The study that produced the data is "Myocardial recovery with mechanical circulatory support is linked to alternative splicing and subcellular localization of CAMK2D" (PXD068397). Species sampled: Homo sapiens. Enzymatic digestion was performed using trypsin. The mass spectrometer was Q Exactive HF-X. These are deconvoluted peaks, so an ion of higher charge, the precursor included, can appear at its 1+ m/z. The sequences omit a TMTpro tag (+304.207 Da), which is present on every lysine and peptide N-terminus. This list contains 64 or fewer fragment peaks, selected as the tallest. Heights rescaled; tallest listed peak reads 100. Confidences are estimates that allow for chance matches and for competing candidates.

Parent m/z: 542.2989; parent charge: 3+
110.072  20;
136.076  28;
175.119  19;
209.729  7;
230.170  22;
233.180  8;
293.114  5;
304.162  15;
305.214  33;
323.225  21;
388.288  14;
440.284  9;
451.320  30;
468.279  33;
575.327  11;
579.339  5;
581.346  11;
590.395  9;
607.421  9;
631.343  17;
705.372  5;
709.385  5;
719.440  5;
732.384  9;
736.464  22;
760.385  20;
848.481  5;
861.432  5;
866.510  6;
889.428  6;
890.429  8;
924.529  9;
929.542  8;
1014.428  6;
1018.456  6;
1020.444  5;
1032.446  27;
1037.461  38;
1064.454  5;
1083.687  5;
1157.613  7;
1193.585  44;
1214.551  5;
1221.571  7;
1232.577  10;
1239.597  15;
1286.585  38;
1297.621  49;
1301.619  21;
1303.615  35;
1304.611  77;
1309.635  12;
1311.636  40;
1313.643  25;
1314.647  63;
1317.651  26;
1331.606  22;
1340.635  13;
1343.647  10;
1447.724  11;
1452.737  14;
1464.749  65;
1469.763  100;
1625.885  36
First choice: YYEEERK (99%)
Molecular formula: C61[13C]14H115N13[15N]4O22; Theoretical neutral mass: 1623.8754 Da; Precursor mass error: -0.3 ppm; Explained intensity: 19%; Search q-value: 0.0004; Protein's organism: Homo sapiens
Fragment ions: {"imm(Y)": 136.08, "tag ion": 305.21, "a1": 440.28, "y1": 451.32, "b1": 468.28, "y2-NH3": 590.40, "y2": 607.42, "b2": 631.34, "y3-NH3": 719.44, "a3": 732.38, "y3": 736.46, "b3": 760.39, "y4-NH3": 848.48, "a4": 861.43, "b4": 889.43, "y6": 1157.61}